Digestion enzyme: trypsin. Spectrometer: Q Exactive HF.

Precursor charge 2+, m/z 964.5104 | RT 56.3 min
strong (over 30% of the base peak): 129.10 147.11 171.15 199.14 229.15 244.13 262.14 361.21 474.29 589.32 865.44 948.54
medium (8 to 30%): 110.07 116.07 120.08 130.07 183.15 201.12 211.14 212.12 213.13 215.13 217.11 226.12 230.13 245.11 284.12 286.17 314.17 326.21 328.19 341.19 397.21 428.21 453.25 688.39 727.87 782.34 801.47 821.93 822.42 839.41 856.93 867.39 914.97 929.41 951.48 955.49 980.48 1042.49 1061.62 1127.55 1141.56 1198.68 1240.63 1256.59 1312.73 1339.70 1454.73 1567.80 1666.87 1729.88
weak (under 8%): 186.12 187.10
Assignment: VVSGGTDNHLFLVDLVDK
Probability correct: 99%
Modifications: none | Molecular formula: C86H138N22O28 | Theoretical neutral mass: 1927.0051 Da | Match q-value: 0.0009 | From protein: Serine hydroxymethyltransferase (glyA, Q8XA55) | Observed mass: 1927.006 Da
Fragment assignments: 110.07 [imm H]; 120.08 [imm F]; 129.10 [y1-H2O]; 171.15 [a2]; 245.11 [y2-NH3]; 262.14 [y2]; 286.17 [b3]; 361.21 [y3]; 474.29 [y4]; 589.32 [y5]; 688.39 [y6]; 727.87 [b14^2]; 801.47 [y7]; 821.93 [y15^2]; 856.93 [y16-NH3^2]; 865.44 [y16^2]; 867.39 [b9]; 914.97 [y17^2]; 948.54 [y8]; 955.49 [p-H2O^2]; 980.48 [b10]; 1061.62 [y9]; 1127.55 [b11]; 1198.68 [y10]; 1240.63 [b12]; 1312.73 [y11]; 1339.70 [b13]; 1454.73 [b14]; 1567.80 [b15]; 1666.87 [b16]; 1729.88 [y16]